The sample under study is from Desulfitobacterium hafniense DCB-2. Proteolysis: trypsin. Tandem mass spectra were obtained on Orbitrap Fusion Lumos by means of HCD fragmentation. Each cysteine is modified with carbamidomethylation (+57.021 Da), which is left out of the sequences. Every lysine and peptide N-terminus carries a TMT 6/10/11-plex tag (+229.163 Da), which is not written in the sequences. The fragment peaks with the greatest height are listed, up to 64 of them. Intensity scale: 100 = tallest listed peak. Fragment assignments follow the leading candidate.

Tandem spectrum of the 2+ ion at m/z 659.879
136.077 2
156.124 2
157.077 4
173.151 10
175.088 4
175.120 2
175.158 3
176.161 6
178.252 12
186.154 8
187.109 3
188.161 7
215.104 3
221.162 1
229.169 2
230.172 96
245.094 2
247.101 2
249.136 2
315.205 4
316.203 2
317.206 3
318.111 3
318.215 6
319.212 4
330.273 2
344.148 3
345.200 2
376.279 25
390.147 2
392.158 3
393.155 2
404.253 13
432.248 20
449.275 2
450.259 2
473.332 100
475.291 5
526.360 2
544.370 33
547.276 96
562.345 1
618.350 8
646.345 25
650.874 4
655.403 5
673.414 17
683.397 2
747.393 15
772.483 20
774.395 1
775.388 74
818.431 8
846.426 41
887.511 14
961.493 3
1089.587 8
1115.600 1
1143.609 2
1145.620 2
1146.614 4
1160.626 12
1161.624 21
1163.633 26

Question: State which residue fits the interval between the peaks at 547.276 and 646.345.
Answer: gap=99.069; residue=valine (V); residue mass=99.068

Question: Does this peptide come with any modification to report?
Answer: Yes, the peptide bears oxidation on W1.

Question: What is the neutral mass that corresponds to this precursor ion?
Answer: 1317.743 Da [(m/z − 1.00728) × 2].

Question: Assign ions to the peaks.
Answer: 376.279 y1+ +K; 473.332 y2+ +P; 544.370 y3+ +A; 673.414 y4+ +E; 772.483 y5+ +V; 887.511 y6+ +D; 432.248 b1+ +W(+15.99); 547.276 b2+ +D; 646.345 b3+ +V; 775.388 b4+ +E; 846.426 b5+ +A; 526.360 y3-H2O+; 655.403 y4-H2O+; 404.253 a1+; 618.350 a3+; 747.393 a4+; 818.431 a5+; 650.874 prec-H2O++; 187.109 int(DV-CO); 215.104 int(DV); 344.148 int(DVE); 230.172 intact tag

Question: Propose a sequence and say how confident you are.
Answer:
#1 W(+15.99)DVEAPK (confidence 90%)

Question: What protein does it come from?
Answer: nitrite reductase (cytochrome; ammonia-forming) (Dhaf_4234, B8FUH1), residues 410 to 416.